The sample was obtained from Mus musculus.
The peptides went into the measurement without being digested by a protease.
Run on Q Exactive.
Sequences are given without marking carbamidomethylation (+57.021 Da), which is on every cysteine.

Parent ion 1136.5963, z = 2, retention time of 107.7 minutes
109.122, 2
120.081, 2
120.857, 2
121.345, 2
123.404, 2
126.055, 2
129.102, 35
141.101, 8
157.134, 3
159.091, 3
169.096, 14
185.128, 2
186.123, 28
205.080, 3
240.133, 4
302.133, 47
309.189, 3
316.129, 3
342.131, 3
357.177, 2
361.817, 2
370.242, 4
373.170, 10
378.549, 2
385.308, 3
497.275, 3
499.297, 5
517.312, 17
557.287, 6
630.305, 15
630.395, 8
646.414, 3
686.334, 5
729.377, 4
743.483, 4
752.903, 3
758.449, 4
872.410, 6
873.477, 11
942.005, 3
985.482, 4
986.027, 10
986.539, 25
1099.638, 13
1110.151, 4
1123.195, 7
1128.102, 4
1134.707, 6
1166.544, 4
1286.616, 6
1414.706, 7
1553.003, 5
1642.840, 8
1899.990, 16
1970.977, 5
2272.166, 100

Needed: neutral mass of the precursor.
Take the m/z, subtract 1.00728, multiply what remains by 2, and you get 2271.178 Da.

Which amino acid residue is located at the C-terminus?
D, aspartate.

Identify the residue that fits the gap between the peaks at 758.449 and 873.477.
It works out to 115.028, which fits aspartate (D) (residue mass 115.027).

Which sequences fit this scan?
1. ALGKFLQDILWEEVKEAPAD | 0.99

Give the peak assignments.
120.081 (immonium F); 157.134 (a2); 159.091 (immonium W); 185.128 (b2); 205.080 (y2); 240.133 (int. APA); 302.133 (y3); 357.177 (int. LQD); 370.242 (b4); 373.170 (y4); 499.297 (b5-H2O); 517.312 (b5); 630.305 (y6); 630.395 (b6); 729.377 (y7); 758.449 (b7); 873.477 (b8); 942.005 (b16-NH3²⁺); 986.027 (b17²⁺); 1099.638 (b10); 1286.616 (y11); 1899.990 (b16); 2272.166 (precursor)